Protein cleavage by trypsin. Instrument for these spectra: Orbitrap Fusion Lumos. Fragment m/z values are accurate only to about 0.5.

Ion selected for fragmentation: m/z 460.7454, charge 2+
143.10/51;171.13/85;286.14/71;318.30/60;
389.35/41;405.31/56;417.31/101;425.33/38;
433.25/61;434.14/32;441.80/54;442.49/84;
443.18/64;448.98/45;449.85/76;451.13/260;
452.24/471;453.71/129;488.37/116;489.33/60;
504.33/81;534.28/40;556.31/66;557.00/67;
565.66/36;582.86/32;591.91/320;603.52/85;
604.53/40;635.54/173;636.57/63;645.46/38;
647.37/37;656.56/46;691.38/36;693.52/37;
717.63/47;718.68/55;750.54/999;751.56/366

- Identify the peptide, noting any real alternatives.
  AVDFAVNGK (prob. 99%)

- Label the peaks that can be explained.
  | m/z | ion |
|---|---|
| 750.54 | y7+ |
| 751.56 | y7+ isotope |
| 635.54 | y6+ |
| 488.37 | y5+ |
| 417.31 | y4+ |
| 171.13 | b2+ |
| 603.52 | b6+ |
| 504.33 | b5+ |
| 286.14 | b3+ |
| 636.57 | y6+ isotope |
| 433.25 | b4+ |
| 318.30 | y3+ |
| 405.31 | a4+ |
| 143.10 | a2+ |
| 717.63 | b7+ |
| 604.53 | b6+ isotope |
| 425.33 | y8++ |